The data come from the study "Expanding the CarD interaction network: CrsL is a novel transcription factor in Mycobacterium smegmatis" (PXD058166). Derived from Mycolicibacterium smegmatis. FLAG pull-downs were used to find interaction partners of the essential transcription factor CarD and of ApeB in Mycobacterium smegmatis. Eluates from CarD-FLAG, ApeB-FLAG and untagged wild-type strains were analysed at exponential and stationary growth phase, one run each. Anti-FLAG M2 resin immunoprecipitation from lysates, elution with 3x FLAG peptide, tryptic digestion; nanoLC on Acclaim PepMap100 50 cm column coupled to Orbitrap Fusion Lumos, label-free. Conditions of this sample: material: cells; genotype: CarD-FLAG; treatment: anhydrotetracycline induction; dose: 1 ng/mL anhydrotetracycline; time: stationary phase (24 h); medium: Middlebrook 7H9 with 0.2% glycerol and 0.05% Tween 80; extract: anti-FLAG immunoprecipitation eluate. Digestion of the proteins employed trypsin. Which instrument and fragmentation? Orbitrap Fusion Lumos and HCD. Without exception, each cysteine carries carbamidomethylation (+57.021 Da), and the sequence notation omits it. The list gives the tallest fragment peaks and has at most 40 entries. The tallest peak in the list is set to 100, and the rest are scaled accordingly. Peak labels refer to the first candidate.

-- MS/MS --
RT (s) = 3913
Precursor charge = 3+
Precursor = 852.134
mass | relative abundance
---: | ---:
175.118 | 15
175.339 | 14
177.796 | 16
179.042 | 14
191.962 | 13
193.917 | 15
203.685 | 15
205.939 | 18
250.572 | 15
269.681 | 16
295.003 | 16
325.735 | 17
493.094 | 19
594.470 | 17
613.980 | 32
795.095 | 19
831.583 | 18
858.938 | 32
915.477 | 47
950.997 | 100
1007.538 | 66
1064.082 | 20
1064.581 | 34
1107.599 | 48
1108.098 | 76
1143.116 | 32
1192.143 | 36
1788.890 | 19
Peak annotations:
175.12: y1
858.94: y15 2+
915.48: y16 2+
951.00: y17 2+
1007.54: y18 2+
1064.08: y19 2+
1107.60: y20 2+
1143.12: y21 2+
1064.58: y19 2+ iso1
1108.10: y20 2+ iso1
Match: TAPASLIALYEQVVGPYPAPANRR (prob. 90%)
Chemical formula: C116H184N32O33; Backbone bonds with an ion: 8 of 23; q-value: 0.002; Protein's organism: Mycolicibacterium smegmatis; Measured neutral mass: 2553.380 Da; Stretches of unproven order: T1-P3, Y10-R23